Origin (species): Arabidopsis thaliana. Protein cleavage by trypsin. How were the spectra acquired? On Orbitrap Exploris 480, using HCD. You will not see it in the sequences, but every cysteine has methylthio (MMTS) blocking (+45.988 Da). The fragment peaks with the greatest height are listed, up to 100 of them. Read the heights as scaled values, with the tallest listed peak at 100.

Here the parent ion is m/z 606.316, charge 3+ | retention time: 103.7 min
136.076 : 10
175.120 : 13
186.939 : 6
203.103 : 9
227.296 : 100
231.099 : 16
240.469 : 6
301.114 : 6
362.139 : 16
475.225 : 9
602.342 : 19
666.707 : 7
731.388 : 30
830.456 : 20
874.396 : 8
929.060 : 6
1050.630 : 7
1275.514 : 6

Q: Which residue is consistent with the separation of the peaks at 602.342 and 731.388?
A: That is a gap of 129.046, so it matches glutamate (E) (residue mass 129.043).

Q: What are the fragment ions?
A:
| m/z | ion |
|---|---|
| 175.12 | y1 |
| 602.34 | y4 |
| 731.39 | y5 |
| 830.46 | y6 |
| 231.10 | b2 |
| 362.14 | b3 |
| 475.23 | b4 |
| 874.40 | b8 |
| 203.10 | a2 |
| 301.11 | GQD internal |

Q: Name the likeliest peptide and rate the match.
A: TEMIVGQDLVEWQIR
Conf.: very high

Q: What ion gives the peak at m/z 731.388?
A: For m/z 731.388, the assignment is y5: the last 5 residues (EWQIR), charge 1+.

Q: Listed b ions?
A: b2, b3, b4 and b8.

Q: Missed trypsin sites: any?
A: Count: 0.